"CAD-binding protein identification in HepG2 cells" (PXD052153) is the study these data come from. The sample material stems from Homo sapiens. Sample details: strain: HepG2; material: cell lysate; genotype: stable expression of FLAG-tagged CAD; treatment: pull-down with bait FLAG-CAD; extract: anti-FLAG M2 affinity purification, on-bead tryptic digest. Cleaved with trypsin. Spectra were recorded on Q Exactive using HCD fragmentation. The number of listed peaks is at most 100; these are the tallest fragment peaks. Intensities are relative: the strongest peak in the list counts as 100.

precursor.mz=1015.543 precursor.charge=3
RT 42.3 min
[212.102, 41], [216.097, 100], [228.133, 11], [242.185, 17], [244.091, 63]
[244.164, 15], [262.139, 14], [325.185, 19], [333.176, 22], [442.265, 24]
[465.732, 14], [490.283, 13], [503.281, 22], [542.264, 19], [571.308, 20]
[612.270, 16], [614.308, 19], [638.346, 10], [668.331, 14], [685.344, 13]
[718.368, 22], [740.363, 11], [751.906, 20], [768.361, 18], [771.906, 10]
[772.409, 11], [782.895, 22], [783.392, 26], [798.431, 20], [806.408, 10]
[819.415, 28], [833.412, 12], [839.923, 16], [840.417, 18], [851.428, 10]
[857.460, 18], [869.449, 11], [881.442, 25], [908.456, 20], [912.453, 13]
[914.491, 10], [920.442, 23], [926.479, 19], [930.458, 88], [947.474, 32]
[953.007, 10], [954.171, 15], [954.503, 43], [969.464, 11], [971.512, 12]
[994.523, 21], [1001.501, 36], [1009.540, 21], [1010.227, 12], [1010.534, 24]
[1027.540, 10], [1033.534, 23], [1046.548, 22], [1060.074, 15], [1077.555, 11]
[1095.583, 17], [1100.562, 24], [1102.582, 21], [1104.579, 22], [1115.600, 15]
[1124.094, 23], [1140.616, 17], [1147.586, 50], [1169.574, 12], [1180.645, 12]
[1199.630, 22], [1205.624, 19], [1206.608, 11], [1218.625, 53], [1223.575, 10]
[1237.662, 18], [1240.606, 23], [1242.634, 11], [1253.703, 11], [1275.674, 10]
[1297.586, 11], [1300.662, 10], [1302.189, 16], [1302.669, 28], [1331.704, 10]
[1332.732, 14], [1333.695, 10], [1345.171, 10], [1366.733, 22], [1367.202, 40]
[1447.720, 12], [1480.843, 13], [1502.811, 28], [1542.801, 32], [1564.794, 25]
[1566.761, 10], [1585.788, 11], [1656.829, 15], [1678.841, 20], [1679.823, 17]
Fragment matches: no assignments
Putative peptide: not identified
Observed mass: 3043.607 Da